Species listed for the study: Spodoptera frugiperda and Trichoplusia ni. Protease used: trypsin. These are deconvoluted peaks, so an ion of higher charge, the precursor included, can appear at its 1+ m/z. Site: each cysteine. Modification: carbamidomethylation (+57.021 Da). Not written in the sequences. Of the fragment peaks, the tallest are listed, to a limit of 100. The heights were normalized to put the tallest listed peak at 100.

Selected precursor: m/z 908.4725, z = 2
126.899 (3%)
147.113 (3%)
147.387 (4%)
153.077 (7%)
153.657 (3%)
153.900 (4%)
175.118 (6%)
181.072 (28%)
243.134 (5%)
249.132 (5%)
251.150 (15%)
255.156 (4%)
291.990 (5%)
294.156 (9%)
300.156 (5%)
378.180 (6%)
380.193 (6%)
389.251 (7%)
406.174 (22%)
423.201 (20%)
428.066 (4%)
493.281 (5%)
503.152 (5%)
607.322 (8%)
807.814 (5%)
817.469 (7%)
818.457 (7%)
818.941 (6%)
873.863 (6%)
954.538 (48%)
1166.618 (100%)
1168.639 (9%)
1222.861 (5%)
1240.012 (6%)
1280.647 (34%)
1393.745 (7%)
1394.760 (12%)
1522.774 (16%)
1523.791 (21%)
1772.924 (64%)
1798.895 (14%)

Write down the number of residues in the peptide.
Residue count: 15.

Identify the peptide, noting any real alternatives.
{"(carb)-HLEINPDHSIVETLR": 0.90}

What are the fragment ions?
1166.618 = y10+, 954.538 = y8+, 181.072 = b1+, 423.201 = b3+, 1522.774 = y13+, 1394.760 = y12+ M+1, 294.156 = b2+, 1393.745 = y12+, 153.077 = a1+, 389.251 = y3+, 175.118 = y1+, 243.134 = int(LE)

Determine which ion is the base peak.
mz=1166.618; ion=y10+; description=the last 10 residues (PDHSIVETLR), charge 1+

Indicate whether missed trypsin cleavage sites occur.
Missed cleavages: none.